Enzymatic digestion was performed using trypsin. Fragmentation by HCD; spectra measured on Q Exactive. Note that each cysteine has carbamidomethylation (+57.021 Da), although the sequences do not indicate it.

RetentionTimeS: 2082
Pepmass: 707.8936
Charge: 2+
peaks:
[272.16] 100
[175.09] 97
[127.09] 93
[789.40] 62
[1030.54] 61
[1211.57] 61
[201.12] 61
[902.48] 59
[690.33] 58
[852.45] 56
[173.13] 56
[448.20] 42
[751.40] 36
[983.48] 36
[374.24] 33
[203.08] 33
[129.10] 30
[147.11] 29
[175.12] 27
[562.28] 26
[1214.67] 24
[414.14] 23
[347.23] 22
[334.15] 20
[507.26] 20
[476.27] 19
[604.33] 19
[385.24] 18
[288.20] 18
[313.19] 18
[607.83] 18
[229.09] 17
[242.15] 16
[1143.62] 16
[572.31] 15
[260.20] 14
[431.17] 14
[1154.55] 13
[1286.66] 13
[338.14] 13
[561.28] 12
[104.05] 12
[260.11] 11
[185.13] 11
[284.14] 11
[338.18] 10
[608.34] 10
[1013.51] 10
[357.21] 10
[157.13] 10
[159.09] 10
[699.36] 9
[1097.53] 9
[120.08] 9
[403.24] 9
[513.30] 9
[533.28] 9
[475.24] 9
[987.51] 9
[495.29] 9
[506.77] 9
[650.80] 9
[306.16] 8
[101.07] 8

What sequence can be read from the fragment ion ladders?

The precursor is at m/z 707.8936, its charge is 2+, and its neutral mass is 1413.773 Da.

The y series is read from the C-terminus and starts from water plus a proton (19.018):
y1 175.12: +156.10 = R
y2 338.18: +163.06 = Y
y3 475.24: +137.06 = H
y4 562.28: +87.04 = S
y5 690.33: +128.05 = Q
y6 789.40: +99.07 = V
y7 902.48: +113.08 = L/I
y8 1030.54: +128.06 = Q
y9 1143.62: +113.08 = L/I
y10 1214.67: +71.05 = A
Difference between MH+ and the last y ion: 200.11 = a mass that would fit L/I + S, or T + V

Reading from the N-terminal end, the b series starts at a proton (1.007):
b2 201.12: +200.11 = a mass that would fit L/I + S, or T + V
b3 272.16: +71.04 = A
b4 385.24: +113.08 = L/I
b5 513.30: +128.06 = Q

Combined: <200.11>ALQLVQSHYR. These steps give only the mass of each gap. L = Leu or Ile.

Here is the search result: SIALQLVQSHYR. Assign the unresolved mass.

Gap 200.11 -> SI (200.116)
Calculated mass 1413.773 Da; observed 1413.773 Da.

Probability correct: 0.99
Peak annotations:
ion	m/z
Q immonium	101.07
internal IA-CO	157.13
a2	173.13
y1	175.12
internal IA	185.13
b2	201.12
internal LQ	242.15
b3	272.16
internal ALQ	313.19
y2	338.18
b4	385.24
y3	475.24
b5-H2O	495.29
y8-H2O++	506.77
y8-NH3++	507.26
b5	513.30
y4	562.28
y9++	572.31
y10++	607.83
y5	690.33
y6	789.40
y7	902.48
y8-NH3	1013.51
y8	1030.54
y9	1143.62
y10	1214.67